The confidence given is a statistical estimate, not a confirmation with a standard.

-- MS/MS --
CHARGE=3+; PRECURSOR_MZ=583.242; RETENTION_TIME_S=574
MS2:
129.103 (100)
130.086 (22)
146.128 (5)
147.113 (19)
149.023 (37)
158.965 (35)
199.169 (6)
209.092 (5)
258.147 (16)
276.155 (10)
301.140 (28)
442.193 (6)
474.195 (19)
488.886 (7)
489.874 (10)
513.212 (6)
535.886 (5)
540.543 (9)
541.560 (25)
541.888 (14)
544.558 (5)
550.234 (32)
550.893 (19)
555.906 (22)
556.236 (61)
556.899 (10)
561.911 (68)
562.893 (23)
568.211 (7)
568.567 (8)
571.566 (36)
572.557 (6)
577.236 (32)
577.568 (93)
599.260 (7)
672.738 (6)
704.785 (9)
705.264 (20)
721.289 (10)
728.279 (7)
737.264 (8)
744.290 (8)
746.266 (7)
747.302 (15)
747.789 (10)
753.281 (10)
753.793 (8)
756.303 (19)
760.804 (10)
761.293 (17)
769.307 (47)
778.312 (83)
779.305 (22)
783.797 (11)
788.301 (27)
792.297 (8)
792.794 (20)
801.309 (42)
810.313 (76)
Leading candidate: KNEDNAETQKM(ox)EEK with a calcium ion in place of two protons (+37.947 Da); the site is not settled
Confidence: 40%
Close rivals: something unlisted (60%)
Fragment ions: y1-H2O (129.103), y1-NH3 (130.086), y1 (147.113), y2-H2O (258.147), y2 (276.155), y7-CH4SO++ (442.193), y7++ (474.195), y13+++ (540.543), precursor-CH4SO+++ (561.911), precursor-H2O+++ (577.236), precursor-NH3+++ (577.568), b12-NH3++ (728.279), y12-H2O++ (744.290), y13-CH4SO++ (778.312), b13-H2O++ (792.297), b13-NH3++ (792.794), b13++ (801.309), y13++ (810.313)

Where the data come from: In terms of species, the sample is from Arabidopsis thaliana. Sample details: material: seedling nuclei; time: 10 days old; genotype: DEK3 T313A-GFP (phospho-null); treatment: GFP immunoprecipitation; extract: anti-GFP pull-down of cross-linked nuclear extract. The proteins were cleaved with trypsin. Fragmentation was carried out by HCD, with Q Exactive as the instrument.